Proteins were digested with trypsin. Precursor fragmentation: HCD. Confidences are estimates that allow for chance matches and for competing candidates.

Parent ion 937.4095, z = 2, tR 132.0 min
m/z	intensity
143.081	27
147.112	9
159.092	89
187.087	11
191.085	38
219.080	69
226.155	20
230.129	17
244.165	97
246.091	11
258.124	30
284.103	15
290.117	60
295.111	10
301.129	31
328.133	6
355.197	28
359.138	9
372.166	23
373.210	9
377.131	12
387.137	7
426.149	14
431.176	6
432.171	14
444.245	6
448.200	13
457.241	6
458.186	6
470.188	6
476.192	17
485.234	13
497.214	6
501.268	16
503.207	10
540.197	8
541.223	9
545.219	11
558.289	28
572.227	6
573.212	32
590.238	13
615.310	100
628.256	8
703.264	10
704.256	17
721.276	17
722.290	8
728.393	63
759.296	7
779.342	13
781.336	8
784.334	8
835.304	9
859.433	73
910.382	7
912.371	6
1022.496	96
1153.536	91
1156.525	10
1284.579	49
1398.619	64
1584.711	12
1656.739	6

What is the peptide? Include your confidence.
1. SMAWNMMYMLGGGAEPK	0.99

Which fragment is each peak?
y7 = 615.310, y2 = 244.165, y10 = 1022.496, y11 = 1153.536, immonium W = 159.092, y9 = 859.433, b2 = 219.080, y13 = 1398.619, y8 = 728.393, b3 = 290.117, y12 = 1284.579, a2 = 191.085, b5-NH3 = 573.212, internal WN = 301.129, internal AW = 258.124, y3-H2O = 355.197, y6 = 558.289, internal AWN = 372.166, y2-H2O = 226.155, b6-NH3 = 704.256, b4 = 476.192, internal AW-CO = 230.129, b6 = 721.276, y5 = 501.268, internal WNM = 432.171, internal MMY = 426.149, a4 = 448.200, b5 = 590.238, internal NMM = 377.131, y14 = 1584.711, internal NM = 246.091, internal MAWN = 503.207, b6-H2O = 703.264, internal MY = 295.111, y1 = 147.112, y3 = 373.210, internal NMMY = 540.197, y14-NH3(2+) = 784.334, b4-H2O = 458.186, y4 = 444.245, b5-H2O = 572.227

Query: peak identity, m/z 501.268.
The signal at m/z 501.268 is annotated y5: the last 5 residues (GAEPK), charge 1+.

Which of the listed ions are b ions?
b2, b3, b4, b5 and b6.

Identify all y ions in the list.
y1, y2, y3, y4, y5, y6, y7, y8, y9, y10, y11, y12, y13 and y14.